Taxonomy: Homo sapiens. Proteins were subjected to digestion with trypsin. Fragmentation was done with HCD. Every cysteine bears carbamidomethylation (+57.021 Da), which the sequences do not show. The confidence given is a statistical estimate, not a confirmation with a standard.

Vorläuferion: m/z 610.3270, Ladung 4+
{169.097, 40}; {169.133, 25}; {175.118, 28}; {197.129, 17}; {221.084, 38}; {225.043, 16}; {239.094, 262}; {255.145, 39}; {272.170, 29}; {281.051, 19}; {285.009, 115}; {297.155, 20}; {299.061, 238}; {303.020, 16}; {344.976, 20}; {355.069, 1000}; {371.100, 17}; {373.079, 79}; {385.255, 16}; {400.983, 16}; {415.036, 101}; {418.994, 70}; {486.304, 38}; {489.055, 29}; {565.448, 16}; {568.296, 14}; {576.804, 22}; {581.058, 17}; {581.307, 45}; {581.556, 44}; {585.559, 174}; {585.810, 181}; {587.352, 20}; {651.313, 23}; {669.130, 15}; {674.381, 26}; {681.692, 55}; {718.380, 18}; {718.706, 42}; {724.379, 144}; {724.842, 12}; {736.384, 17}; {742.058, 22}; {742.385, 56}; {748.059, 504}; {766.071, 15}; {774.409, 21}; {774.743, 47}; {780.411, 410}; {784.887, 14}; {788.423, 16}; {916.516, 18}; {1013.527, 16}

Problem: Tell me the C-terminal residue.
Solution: It is arginine (R).

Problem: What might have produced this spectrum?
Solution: VPAQSESVRRPWEKNSTTLPR
Conf.: 99%

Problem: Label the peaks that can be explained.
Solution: 748.06 [y19^3] | 780.41 [y20^3] | 585.81 [y20^4+i] | 585.56 [y20^4] | 724.38 [y18^3] | 681.69 [y17^3] | 255.15 [y2-17] | 486.30 [y4] | 272.17 [y2] | 175.12 [y1] | 674.38 [y6] | 169.13 [a2] | 297.16 [int PAQ] | 587.35 [y5] | 916.52 [y8] | 197.13 [b2] | 385.26 [y3] | 1013.53 [y17-17^2] | 788.42 [y7]